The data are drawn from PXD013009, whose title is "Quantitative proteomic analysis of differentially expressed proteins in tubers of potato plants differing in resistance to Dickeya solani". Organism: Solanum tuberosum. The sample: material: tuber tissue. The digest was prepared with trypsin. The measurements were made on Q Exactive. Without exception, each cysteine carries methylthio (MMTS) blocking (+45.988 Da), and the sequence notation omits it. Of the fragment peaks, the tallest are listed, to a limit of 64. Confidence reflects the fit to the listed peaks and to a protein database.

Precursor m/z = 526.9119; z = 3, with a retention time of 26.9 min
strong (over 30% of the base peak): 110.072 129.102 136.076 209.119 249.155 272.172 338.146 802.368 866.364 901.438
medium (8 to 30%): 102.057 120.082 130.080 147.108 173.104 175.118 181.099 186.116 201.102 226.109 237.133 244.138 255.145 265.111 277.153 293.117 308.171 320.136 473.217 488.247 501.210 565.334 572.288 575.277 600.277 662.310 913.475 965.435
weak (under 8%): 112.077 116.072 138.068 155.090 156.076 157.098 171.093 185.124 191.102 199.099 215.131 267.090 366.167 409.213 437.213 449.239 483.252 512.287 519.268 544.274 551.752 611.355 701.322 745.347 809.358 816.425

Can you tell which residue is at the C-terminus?
Residue: arginine (R).

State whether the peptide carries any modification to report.
Yes, it is modified: oxidation on M8.

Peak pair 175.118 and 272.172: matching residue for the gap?
The residue mass of proline (P) is 97.053, which matches the gap of 97.054.

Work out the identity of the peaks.
175.118,y1 +R
272.172,y2 +P
488.247,y4 +SE
575.277,y5 +S
662.310,y6 +S
809.358,y7 +M[Oxidation]
866.364,y8 +G
965.435,y9 +V
551.752,y10^2 +H
277.153,b2 +IY
255.145,y2-NH3
745.347,y7-CH4SO
802.368,y8-CH4SO
901.438,y9-CH4SO
249.155,a2
129.102,int VG-CO
157.098,int VG
237.133,int HV
308.171,int AHV
320.136,int EAH-H2O
338.146,int EAH
437.213,int EAHV
501.210,int YEAH
110.072,H immonium
136.076,Y immonium

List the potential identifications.
IYEAHVGM[Oxidation]SSSEPR
Match probability: 99%
Could also be: n/a